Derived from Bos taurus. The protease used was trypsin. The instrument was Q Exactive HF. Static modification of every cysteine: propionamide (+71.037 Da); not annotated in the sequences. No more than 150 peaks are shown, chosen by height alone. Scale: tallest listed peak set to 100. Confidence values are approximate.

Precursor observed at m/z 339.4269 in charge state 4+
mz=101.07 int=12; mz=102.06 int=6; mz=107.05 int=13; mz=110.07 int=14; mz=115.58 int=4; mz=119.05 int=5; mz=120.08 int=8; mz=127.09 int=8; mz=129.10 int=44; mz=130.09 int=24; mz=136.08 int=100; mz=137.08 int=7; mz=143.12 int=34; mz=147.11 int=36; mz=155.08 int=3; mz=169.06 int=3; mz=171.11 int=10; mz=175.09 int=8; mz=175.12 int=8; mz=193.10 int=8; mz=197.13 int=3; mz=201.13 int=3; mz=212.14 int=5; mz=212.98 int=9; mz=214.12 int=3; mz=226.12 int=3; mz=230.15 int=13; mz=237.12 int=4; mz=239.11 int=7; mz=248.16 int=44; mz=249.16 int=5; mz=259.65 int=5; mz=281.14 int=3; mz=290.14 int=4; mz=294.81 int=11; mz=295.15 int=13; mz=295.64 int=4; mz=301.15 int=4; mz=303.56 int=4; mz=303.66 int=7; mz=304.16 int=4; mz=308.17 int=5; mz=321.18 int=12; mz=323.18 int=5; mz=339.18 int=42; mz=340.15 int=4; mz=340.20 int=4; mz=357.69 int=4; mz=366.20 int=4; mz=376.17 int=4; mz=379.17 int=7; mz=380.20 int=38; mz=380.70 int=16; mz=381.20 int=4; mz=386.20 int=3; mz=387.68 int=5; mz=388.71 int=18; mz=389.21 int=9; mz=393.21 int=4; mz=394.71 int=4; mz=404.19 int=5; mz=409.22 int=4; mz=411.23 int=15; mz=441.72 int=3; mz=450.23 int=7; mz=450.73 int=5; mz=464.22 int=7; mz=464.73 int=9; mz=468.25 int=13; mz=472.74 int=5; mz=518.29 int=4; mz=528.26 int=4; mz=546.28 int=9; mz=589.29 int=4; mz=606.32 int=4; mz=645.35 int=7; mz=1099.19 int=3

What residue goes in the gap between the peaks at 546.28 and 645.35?
Spacing 99.07 -> valine (V), residue mass 99.07.

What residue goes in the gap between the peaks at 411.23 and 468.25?
A residue mass of 57.02, that of glycine (G), matches the observed gap of 57.02.

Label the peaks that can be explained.
immonium Q = 101.07; immonium H = 110.07; y(2)-H2O++ = 115.58; y(1)-H2O = 129.10; y(1)-NH3 = 130.09; immonium Y = 136.08; immonium Y M+1 = 137.08; a(2) = 143.12; y(1) = 147.11; b(2) = 171.11; int. VN = 214.12; y(2)-H2O = 230.15; int. HT = 239.11; y(2) = 248.16; y(2) M+1 = 249.16; b(3) = 308.17; b(6)++ = 323.18; int. HTH = 376.17; b(7)++ = 380.20; b(7)++ M+1 = 380.70; b(7)++ M+2 = 381.20; y(3)-H2O = 393.21; b(4) = 409.22; y(3) = 411.23; y(4)-H2O = 450.23; b(9)-NH3++ = 464.22; y(4) = 468.25; b(9)++ = 472.74; b(5) = 546.28; b(6) = 645.35

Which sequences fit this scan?
AVHTHVNQGYTK
Confidence: secure

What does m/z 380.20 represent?
The identity of the m/z 380.20 peak is b(7)++: the first 7 residues (AVHTHVN), charge 2+.

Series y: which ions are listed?
y1, y2, y3 and y4.

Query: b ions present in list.
b2, b3, b4, b5, b6, b7 and b9.

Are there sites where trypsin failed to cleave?
None present.